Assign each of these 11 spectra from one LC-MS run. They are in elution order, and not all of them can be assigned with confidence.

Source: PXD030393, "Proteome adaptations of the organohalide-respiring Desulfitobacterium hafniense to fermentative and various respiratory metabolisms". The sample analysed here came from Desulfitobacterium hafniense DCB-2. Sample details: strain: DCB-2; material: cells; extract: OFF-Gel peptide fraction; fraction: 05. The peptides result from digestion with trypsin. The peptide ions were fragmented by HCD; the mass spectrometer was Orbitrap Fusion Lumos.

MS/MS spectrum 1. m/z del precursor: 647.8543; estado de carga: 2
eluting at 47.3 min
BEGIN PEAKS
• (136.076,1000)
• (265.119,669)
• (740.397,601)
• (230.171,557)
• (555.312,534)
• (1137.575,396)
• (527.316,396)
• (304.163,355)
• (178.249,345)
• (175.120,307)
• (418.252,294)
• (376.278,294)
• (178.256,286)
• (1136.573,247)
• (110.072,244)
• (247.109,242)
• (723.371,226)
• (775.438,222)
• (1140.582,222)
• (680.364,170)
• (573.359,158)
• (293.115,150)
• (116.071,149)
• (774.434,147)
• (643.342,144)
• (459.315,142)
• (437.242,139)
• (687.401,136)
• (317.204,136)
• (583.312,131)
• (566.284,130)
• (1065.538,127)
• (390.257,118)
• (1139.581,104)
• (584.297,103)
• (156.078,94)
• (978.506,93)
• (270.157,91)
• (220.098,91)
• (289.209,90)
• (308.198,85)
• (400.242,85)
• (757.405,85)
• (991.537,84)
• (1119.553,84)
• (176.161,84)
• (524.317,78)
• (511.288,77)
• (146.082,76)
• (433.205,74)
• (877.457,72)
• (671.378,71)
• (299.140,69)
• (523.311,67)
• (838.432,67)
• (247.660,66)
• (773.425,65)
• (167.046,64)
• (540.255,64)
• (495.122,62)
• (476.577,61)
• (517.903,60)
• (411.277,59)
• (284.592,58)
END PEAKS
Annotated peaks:
110.072  imm. H
175.120  y1
230.171  tag ion
289.209  a1
304.163  y2
308.198  internal-PPI
317.204  b1
390.257  a2
400.242  b2-H2O
418.252  b2
433.205  y3
437.242  internal-PPIE
527.316  a3
555.312  b3
566.284  internal-PPIEE
643.342  y5
723.371  y6-NH3
740.397  y6
877.457  y7
978.506  y8
991.537  b7
Top hit: [+229.1629]-STHPPIEER 99%
Precursor mass error: +4.7 ppm
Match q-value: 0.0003
Specificity: one end was not made by the enzyme

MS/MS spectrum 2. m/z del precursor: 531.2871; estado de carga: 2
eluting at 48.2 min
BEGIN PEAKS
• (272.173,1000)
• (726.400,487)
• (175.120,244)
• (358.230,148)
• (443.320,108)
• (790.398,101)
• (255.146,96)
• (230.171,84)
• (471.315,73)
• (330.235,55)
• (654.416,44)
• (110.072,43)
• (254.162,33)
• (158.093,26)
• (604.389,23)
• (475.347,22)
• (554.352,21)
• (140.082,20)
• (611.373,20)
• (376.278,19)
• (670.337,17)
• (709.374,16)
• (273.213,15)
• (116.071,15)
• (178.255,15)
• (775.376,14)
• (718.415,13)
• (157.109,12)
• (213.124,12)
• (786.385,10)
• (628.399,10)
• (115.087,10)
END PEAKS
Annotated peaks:
157.109  y1-H2O
158.093  y1-NH3
175.120  y1
230.171  tag ion
254.162  y2-H2O
255.146  y2-NH3
272.173  y2
330.235  a1
358.230  b1
443.320  a2
471.315  b2
554.352  b3-CH4SO
611.373  b4-CH4SO
726.400  b5-CH4SO
790.398  b5
Top hit: [+229.1629]-QIM[+15.9949]GDPR 98%
Precursor mass error: +5.5 ppm
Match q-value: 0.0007
Specificity: one end was not made by the enzyme

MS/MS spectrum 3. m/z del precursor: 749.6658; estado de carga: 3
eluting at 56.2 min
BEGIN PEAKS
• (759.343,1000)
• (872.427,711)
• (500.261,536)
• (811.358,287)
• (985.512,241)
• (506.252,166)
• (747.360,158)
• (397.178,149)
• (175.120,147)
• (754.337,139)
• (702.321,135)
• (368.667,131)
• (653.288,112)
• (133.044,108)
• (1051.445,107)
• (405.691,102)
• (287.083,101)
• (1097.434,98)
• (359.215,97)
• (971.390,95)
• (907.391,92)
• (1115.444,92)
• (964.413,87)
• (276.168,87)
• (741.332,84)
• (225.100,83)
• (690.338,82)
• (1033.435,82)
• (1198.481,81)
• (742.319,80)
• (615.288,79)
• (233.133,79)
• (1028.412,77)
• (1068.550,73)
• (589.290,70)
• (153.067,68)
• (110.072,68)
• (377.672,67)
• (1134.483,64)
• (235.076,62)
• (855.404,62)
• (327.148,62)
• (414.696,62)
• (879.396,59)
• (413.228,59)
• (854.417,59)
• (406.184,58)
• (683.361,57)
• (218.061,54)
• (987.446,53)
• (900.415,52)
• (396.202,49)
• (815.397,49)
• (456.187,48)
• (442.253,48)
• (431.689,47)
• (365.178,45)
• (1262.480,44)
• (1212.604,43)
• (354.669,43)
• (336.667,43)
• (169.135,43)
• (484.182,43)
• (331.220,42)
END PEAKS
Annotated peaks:
110.072  imm. H
133.044  imm. C(cam)
175.120  y1
218.061  internal-GC[+57.0215]
225.100  internal-SH
235.076  internal-SM[+15.9949]
276.168  y2
331.220  a1
359.215  b1
396.202  y3-NH3
413.228  y3
500.261  y4
615.288  y5
653.288  b3
702.321  y6
741.332  y7-H2O
742.319  y7-NH3
754.337  b4
759.343  y7
811.358  b5
854.417  y8-H2O
855.404  y8-NH3
872.427  y8
971.390  b6
985.512  y9
1028.412  b7
1068.550  y10-CH4SO
1097.434  b8-H2O
1115.444  b8
1198.481  b9-CH4SO
1212.604  y12-CH4SO
1262.480  b9
Top hit: [+229.1629]-EMM[+31.9898]TGC[+57.0215]GSM[+15.9949]ILGSDSHTR 50%; else [+229.1629]-EM[+31.9898]MTGC[+57.0215]GSM[+15.9949]ILGSDSHTR 40%

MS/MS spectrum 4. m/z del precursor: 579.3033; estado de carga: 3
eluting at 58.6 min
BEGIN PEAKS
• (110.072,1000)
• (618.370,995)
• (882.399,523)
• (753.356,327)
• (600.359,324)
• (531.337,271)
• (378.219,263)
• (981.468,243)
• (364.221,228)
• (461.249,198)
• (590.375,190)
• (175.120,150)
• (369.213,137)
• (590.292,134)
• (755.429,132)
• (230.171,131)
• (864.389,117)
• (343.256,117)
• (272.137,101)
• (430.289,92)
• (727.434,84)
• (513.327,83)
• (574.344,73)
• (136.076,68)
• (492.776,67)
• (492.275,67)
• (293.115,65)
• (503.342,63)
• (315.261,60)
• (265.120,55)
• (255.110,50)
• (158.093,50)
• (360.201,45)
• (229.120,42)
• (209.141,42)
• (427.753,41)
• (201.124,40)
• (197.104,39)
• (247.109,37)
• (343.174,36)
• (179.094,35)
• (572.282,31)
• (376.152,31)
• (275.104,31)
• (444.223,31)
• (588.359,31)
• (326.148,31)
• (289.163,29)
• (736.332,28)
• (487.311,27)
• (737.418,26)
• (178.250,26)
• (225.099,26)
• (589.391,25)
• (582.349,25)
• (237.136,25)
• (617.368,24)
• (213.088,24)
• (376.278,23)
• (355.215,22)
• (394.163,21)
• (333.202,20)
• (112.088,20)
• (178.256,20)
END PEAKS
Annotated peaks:
110.072  imm. H
112.088  imm. R-NH3
136.076  imm. Y
158.093  y1-NH3
175.120  y1
197.104  internal-SH-CO
201.124  internal-VE-CO
209.141  internal-HV-CO
225.099  internal-SH
229.120  internal-VE
230.171  tag ion
237.136  internal-HV
265.120  internal-EY-CO
272.137  y2-NH3
275.104  internal-EY-H2O
289.163  y2
293.115  internal-EY
315.261  a1
326.148  internal-TSH
343.174  y3-NH3
343.256  b1
360.201  y3
369.213  b5-H2O++
376.152  internal-YET-H2O
378.219  b5++
394.163  internal-YET
427.753  b6++
430.289  b2
444.223  y4-NH3
461.249  y4
492.275  b7++
492.776  b7++ iso1
503.342  a3
513.327  b3-H2O
531.337  b3
572.282  y5-H2O
590.292  y5
590.375  a4
600.359  b4-H2O
618.370  b4
727.434  a5
736.332  y6-NH3
737.418  b5-H2O
753.356  y6
755.429  b5
864.389  y7-H2O
882.399  y7
981.468  y8
Top hit: [+229.1629]-ISTSHVEYETANR 99%
Precursor mass error: +8.1 ppm
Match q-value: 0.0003
Specificity: one end was not made by the enzyme

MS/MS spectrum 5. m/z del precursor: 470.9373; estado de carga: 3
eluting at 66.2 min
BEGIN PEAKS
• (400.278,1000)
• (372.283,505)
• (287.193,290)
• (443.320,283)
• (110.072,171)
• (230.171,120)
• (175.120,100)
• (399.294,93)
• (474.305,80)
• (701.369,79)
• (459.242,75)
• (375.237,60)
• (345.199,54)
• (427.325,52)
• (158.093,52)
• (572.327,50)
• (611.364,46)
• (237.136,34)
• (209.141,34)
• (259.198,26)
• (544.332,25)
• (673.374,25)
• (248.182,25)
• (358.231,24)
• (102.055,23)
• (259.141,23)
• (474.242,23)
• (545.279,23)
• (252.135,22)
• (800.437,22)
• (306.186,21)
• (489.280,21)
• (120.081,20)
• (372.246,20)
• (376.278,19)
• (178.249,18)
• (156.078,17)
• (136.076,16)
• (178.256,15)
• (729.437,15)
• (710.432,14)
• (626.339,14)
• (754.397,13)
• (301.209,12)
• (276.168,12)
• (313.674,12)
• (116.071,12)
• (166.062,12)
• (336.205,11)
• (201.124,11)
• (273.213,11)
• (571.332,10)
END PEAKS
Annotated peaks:
102.055  imm. E
110.072  imm. H
158.093  y1-NH3
175.120  y1
230.171  tag ion
259.141  y2-NH3
276.168  y2
306.186  y5++
336.205  internal-VHV
345.199  b1
375.237  y3
459.242  b2
474.305  y4
544.332  a3
572.327  b3
611.364  y5
673.374  a4
701.369  b4
710.432  y6
800.437  b5
Top hit: [+229.1629]-N[+0.9840]NLEVHVVTR 95%
Precursor mass error: +5.0 ppm
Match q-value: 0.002

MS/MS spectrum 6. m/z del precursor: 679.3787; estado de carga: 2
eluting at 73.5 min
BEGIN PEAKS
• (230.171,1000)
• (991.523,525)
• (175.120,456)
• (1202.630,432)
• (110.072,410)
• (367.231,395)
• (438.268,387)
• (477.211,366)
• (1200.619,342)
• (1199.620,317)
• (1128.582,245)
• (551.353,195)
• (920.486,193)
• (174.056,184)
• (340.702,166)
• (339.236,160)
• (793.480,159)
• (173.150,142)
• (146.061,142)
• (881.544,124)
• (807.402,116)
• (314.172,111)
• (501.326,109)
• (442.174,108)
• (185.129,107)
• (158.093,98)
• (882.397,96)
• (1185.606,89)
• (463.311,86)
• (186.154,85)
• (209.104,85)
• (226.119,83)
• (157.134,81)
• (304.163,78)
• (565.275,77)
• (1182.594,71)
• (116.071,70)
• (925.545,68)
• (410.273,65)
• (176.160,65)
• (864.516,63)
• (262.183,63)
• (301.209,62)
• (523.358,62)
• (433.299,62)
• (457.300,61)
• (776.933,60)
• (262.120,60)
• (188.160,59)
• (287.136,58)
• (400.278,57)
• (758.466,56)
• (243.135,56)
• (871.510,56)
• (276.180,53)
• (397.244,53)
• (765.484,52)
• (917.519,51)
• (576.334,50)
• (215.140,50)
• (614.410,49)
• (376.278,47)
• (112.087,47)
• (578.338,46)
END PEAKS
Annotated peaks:
110.072  imm. H
112.087  imm. R-NH3
157.134  internal-AI-CO
158.093  y1-NH3
175.120  y1
185.129  internal-AI
215.140  internal-IE-CO
230.171  tag ion
243.135  internal-IE
262.120  internal-AW[+3.9949]
287.136  y2-NH3
304.163  y2
314.172  internal-AIE
339.236  a1
340.702  b4++
367.231  b1
397.244  b5++
410.273  a2
438.268  b2
477.211  y3-NH3
523.358  a3
551.353  b3
565.275  y4
765.484  a5
793.480  b5
807.402  y6
864.516  b6
920.486  y7
991.523  y8
Top hit: [+229.1629]-HAIELAW[+3.9949]ER 90%
Precursor mass error: +5.6 ppm
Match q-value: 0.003

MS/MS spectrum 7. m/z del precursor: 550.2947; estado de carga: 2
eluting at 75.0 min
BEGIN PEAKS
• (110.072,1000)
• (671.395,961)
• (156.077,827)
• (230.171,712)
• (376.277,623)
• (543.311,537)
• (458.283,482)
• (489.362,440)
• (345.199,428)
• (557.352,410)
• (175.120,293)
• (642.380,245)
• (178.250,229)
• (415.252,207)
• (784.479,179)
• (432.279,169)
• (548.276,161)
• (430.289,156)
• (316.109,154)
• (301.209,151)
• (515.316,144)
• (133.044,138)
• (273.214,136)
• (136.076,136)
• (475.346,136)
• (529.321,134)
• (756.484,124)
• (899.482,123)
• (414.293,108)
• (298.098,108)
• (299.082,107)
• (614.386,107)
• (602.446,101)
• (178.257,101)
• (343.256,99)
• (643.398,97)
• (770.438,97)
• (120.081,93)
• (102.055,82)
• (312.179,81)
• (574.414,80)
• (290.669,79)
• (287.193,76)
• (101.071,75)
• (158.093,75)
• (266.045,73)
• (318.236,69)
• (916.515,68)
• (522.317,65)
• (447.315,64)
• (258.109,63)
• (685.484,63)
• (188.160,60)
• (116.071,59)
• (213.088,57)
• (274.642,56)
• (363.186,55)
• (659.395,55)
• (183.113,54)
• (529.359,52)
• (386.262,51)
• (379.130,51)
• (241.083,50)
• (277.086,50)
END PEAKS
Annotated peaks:
110.072  imm. H
133.044  imm. C(cam)
156.077  y1
230.171  tag ion
298.098  y2-H2O
316.109  y2
345.199  b1
430.289  a2
458.283  b2
529.359  a3
557.352  b3
643.398  a4
671.395  b4
756.484  a5
784.479  b5
Top hit: [+229.1629]-DIVNLC[+57.0215]H 98%
Precursor mass error: +4.9 ppm
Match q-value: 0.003
Specificity: one end was not made by the enzyme

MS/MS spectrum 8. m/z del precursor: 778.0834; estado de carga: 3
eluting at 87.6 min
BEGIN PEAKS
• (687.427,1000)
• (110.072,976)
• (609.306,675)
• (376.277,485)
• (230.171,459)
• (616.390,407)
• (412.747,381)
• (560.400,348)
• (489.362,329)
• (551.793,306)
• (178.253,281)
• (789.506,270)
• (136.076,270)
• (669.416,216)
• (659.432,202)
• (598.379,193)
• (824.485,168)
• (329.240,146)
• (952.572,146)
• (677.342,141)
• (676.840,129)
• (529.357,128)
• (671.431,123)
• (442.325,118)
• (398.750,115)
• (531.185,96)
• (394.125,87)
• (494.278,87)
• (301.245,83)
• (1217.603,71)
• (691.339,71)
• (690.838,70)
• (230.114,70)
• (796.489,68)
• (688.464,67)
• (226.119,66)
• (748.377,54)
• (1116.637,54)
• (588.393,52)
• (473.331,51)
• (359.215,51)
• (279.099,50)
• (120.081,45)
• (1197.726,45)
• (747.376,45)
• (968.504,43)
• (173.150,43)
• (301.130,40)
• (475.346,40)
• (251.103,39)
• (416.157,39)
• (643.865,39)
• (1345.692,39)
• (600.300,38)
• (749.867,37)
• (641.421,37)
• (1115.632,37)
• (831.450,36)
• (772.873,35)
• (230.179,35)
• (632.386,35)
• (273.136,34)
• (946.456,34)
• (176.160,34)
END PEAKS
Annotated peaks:
110.072  imm. H
136.076  imm. Y
230.114  internal-TQ
230.171  tag ion
251.103  internal-YD-CO
273.136  internal-HY-CO
279.099  internal-YD
301.130  internal-HY
301.245  a1
329.240  b1
376.277  y1
394.125  internal-YDD
412.747  b6++
416.157  internal-HYD
442.325  b2
489.362  y2
494.278  b7++
529.357  b3
531.185  internal-HYDD
551.793  b8++
560.400  y3
588.393  a4
598.379  b4-H2O
600.300  b9-H2O++
609.306  b9++
616.390  b4
659.432  a5
669.416  b5-H2O
671.431  y4-NH3
687.427  b5
688.464  y4
690.838  b10++
691.339  b10++ iso1
789.506  y5
796.489  a6
824.485  b6
952.572  y6
1115.632  y7
1217.603  b9
1345.692  y9
Top hit: [+229.1629]-VLSSAHYDDYYTQALK[+229.1629] 99%
Precursor mass error: +5.6 ppm
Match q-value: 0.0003
Specificity: one end was not made by the enzyme

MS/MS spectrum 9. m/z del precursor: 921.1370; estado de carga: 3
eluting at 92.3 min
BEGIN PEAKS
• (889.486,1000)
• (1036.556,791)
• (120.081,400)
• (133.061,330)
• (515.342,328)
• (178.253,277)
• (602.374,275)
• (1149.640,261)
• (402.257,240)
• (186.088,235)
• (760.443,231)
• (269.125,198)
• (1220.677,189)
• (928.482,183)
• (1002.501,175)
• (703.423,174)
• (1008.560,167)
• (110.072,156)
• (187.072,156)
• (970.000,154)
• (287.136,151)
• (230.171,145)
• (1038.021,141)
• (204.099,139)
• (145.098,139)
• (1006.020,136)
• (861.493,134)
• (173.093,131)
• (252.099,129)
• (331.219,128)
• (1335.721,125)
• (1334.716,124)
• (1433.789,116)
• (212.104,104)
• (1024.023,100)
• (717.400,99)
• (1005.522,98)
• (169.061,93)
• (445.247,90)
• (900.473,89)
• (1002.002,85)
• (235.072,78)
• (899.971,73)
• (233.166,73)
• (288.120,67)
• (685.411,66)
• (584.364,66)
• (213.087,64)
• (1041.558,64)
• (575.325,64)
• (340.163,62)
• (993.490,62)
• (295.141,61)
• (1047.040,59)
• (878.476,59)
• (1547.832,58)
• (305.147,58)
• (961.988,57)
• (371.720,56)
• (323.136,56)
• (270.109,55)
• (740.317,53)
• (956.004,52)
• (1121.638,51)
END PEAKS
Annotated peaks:
110.072  imm. H
120.081  imm. F
133.061  y1
145.098  internal-TA-CO
173.093  internal-TA
186.088  y2-H2O
187.072  y2-NH3
204.099  y2
230.171  tag ion
287.136  y3-H2O
288.120  y3-NH3
305.147  y3
331.219  b1
402.257  b2
515.342  b3
584.364  b4-H2O
602.374  b4
685.411  b5-H2O
703.423  b5
760.443  b6
861.493  a7
889.486  b7
899.971  b15++
900.473  b15++ iso1
928.482  b16++
993.490  b17-NH3++
1002.002  b17++
1002.501  b17++ iso1
1008.560  a8
1036.556  b8
1121.638  a9
1149.640  b9
1220.677  b10
1334.716  b11
1335.721  b11 iso1
1433.789  b12
1547.832  b13
Top hit: [+229.1629]-TALSTGEFIANVNNHGM[+15.9949]AVVGQTAN 99%
Precursor mass error: +6.8 ppm
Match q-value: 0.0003
Specificity: one end was not made by the enzyme

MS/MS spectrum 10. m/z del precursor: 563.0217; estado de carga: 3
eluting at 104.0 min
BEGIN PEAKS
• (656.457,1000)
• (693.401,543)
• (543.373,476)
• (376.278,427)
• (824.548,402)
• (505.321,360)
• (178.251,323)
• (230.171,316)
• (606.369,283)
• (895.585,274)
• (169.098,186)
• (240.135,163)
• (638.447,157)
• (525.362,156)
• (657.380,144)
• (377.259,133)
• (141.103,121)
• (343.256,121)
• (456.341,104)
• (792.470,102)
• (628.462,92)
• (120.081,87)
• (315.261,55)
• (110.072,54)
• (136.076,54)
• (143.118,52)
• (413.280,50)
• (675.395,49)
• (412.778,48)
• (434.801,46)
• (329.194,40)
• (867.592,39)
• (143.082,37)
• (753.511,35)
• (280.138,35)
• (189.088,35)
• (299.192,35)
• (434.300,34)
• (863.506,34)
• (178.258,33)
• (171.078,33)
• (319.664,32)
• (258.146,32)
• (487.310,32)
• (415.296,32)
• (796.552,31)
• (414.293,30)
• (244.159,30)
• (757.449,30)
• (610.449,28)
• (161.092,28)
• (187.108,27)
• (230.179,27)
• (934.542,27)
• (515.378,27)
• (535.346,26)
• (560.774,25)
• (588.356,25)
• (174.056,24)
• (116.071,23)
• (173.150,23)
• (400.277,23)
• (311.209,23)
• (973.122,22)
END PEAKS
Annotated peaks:
141.103  internal-PA-CO
143.082  internal-AA
161.092  internal-ST-CO
169.098  internal-PA
171.078  internal-ST-H2O
187.108  internal-VS
189.088  internal-ST
230.171  tag ion
240.135  internal-PAA
244.159  y2-H2O++
258.146  internal-AVS
315.261  a1
343.256  b1
376.278  y1
456.341  b2
487.310  y2-H2O
505.321  y2
515.378  a3
525.362  b3-H2O
543.373  b3
588.356  y3-H2O
606.369  y3
628.462  a4
638.447  b4-H2O
656.457  b4
675.395  y4-H2O
693.401  y4
753.511  b5
792.470  y5
796.552  a6
824.548  b6
863.506  y6
867.592  a7
895.585  b7
934.542  y7
Top hit: [+229.1629]-LLSLPAAVSTEK[+229.1629] 99%
Precursor mass error: +5.9 ppm
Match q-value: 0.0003
Specificity: one end was not made by the enzyme

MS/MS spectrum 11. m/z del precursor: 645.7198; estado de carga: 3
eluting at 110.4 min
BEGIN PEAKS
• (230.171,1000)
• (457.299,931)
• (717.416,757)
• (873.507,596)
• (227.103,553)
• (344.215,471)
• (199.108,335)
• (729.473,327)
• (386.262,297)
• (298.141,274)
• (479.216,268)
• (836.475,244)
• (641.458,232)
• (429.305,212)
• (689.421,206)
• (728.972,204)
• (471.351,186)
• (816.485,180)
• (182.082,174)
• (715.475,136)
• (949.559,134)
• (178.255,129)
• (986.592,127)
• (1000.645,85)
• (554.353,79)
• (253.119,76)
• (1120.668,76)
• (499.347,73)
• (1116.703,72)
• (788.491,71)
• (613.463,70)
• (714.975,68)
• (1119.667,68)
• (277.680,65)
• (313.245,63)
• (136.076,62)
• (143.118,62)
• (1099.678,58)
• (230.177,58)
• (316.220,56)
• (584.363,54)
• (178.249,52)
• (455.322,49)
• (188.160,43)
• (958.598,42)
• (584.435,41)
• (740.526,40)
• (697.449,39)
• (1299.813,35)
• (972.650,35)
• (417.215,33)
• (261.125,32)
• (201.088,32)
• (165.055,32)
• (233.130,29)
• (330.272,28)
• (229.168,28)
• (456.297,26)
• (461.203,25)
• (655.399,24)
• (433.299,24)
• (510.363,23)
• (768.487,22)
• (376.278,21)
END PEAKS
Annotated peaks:
136.076  imm. Y
182.082  y1
199.108  internal-PE-CO
201.088  internal-EA
227.103  internal-PE
230.171  tag ion
233.130  internal-PY-CO
253.119  y2
261.125  internal-PY
298.141  internal-PEA
316.220  a1
344.215  b1
417.215  internal-PYVG
429.305  a2
455.322  internal-K[+229.1629]P
457.299  b2
461.203  y4-H2O
471.351  internal-LK[+229.1629]
479.216  y4
554.353  b3
584.363  internal-K[+229.1629]PE
584.435  internal-ILK[+229.1629]
641.458  internal-GILK[+229.1629]
655.399  internal-K[+229.1629]PEA
689.421  a4
697.449  internal-LK[+229.1629]PE
717.416  b4
728.972  b9++
729.473  b9++ iso1
768.487  b10-H2O++
788.491  a5
816.485  b5
836.475  y5
873.507  b6
949.559  y6
958.598  a7
986.592  b7
1099.678  b8
1119.667  y8
1120.668  y8 iso1
Top hit: [+229.1629]-NLPYVGILK[+229.1629]PEAY 99%
Precursor mass error: +4.8 ppm
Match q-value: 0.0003
Specificity: one end was not made by the enzyme